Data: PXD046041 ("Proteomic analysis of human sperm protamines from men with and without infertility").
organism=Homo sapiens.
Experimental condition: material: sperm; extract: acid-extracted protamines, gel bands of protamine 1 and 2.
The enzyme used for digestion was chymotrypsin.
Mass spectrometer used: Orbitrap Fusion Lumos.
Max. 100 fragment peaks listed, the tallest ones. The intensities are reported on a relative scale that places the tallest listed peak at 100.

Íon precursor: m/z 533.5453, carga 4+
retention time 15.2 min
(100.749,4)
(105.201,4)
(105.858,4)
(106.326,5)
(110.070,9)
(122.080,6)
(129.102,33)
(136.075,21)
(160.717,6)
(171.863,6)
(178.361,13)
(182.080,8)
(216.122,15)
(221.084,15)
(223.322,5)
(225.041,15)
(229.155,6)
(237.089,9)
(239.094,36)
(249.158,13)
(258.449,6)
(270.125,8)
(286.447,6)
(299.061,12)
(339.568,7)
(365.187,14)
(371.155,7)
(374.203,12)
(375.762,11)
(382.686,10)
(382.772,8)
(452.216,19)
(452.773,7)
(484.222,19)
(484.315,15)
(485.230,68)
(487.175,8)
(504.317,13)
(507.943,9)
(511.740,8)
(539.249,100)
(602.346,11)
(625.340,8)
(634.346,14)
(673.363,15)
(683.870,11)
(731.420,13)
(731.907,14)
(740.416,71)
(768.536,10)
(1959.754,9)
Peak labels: y2 = 237.089 | y3 = 365.187 | y4 = 452.216 | y5 = 539.249 | y5^2 = 270.125 | y10^2 = 511.740 | y18^3 = 673.363 | b4 = 504.317 | b13^2 = 740.416 | b13-H2O^2 = 731.420 | b13-NH3^2 = 731.907 | a2 = 249.158 | int. PDTG = 371.155 | int. SSKA = 374.203 | immonium H = 110.070 | immonium Y = 136.075
Peptide call: IYKVLKQVHPDTGISSKAM[Oxidation]
Reliability: high, 90%
Alternative assignments: nothing close
Theoretical neutral mass: 2130.1507 Da
Precursor mass error: +0.6 ppm
Share of listed intensity explained: 44%
Bonds covered: 8 of 18
From protein: Histone H2B type 1-A (H2BC1, Q96A08)
Protein positions: 43-61
Neutral mass: 2130.152 Da
Specificity: one end was not made by the enzyme